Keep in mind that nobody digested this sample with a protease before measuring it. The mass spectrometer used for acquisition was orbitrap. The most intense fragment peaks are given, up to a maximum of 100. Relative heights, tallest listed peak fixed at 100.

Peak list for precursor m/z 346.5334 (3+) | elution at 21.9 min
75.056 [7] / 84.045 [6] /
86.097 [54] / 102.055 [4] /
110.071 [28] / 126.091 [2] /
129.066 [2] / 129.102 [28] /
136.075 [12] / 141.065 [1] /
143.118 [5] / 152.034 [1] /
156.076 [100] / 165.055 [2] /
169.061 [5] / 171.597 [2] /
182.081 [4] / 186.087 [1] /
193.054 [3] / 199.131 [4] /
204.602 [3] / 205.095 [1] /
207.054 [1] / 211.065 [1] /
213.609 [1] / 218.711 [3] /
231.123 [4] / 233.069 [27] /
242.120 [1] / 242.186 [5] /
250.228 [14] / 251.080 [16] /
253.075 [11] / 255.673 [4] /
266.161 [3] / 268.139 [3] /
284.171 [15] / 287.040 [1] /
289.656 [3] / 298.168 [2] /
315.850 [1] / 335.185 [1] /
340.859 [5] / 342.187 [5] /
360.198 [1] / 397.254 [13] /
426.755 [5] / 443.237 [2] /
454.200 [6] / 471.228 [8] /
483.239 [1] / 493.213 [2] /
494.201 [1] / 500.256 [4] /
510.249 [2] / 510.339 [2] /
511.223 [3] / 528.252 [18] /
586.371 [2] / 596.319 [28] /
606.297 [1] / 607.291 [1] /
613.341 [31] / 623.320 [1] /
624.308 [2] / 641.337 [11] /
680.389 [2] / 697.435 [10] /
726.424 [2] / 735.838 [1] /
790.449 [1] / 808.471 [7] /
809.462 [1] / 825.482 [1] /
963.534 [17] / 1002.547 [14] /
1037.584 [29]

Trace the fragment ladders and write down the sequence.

For precursor m/z 346.5334 and charge 3+: neutral mass 1036.578 Da.

y ions, from the C-terminus, starting at water plus a proton (19.018):
y1 156.076: +137.058 = H
y2 284.171: +128.095 = K
y3 397.254: +113.083 = L/I
y4 510.339: +113.085 = L/I
Delta mass, final y ion to intact peptide (MH+): 527.25 = a gap, not read here

Stepping through the b ions from the N-terminus, beginning from a proton (1.007):
b2 186.087: +185.080 = possibly A + N, or G + Q
b3 342.187: +156.100 = R
b4 471.228: +129.041 = E
b5 528.252: +57.024 = G
b6 641.337: +113.085 = L/I
Mass difference, last b ion to MH+ minus H2O: 378.24 = a gap, not read here

Together the steps give <gap 185.080>REGLLKH, with each open stretch written as its mass. I and L are not distinguished.

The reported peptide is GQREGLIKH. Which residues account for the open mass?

185.080 Da is GQ, whose residues add up to 185.080.
The peptide's calculated mass is 1036.578 Da.

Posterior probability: 99%
Fragment matches:
- y1, 156.076
- y2, 284.171
- y3, 397.254
- y3^2, 199.131
- y4, 510.339
- y4^2, 255.673
- y7^2, 426.755
- b2, 186.087
- b3, 342.187
- b3^2, 171.597
- b4, 471.228
- b5, 528.252
- b6, 641.337
- y2-18, 266.161
- y8-17, 963.534
- b2-17, 169.061
- b4-17, 454.200
- b5-17, 511.223
- b6-18, 623.320
- b6-17, 624.308
- a4, 443.237
- a5, 500.256
- a6, 613.341
- precursor-17^3, 340.859
- precursor, 1037.584
- IK internal, 242.186
- immonium E-18, 84.045
- immonium L/I, 86.097
- immonium E, 102.055
- immonium H, 110.071